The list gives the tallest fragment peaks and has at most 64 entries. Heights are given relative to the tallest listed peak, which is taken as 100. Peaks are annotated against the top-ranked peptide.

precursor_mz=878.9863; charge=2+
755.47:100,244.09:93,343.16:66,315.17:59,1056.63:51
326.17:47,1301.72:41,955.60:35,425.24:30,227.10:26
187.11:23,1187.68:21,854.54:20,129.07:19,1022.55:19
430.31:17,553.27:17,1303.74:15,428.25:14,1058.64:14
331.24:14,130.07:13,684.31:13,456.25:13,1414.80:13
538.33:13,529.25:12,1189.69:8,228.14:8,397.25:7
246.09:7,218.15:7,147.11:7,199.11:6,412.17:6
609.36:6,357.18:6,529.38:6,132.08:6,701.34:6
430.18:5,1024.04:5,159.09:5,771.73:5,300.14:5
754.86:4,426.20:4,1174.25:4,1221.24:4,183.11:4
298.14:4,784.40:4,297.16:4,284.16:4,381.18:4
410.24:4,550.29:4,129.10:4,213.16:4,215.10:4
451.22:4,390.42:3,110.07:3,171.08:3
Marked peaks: 147.11 is y1 +K, 218.15 is y2 +A, 331.24 is y3 +L, 430.31 is y4 +V, 529.38 is y5 +V, 755.47 is y7 +PE, 854.54 is y8 +V, 955.60 is y9 +T, 1056.63 is y10 +T, 1187.68 is y11 +M, 1301.72 is y12 +N, 1414.80 is y13 +I, 129.07 is b2 +GA, 244.09 is b3 +D, 343.16 is b4 +V, 456.25 is b5 +I, 701.34 is b7 +NM, 129.10 is y1-H2O, 553.27 is b6-NH3, 684.31 is b7-NH3, 315.17 is a4, 428.25 is a5, 187.11 is internal DV-CO, 199.11 is internal PE-CO, 213.16 is internal VI, 215.10 is internal DV, 227.10 is internal PE, 228.14 is internal IN, 246.09 is internal NM, 326.17 is internal VPE, 425.24 is internal VPEV, 538.33 is internal PEVVL, 609.36 is internal PEVVLA
Rank 1: GADVINMTTVPEVVLAK, near certain, 99%
Calculated mass: 1755.9441 Da
Backbone bonds with an ion: 14 of 16
Measured neutral mass: 1755.958 Da
Stretches of unproven order: G1-A2, P11-E12

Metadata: This sample is of Homo sapiens origin. The experiment used HCD for fragmentation.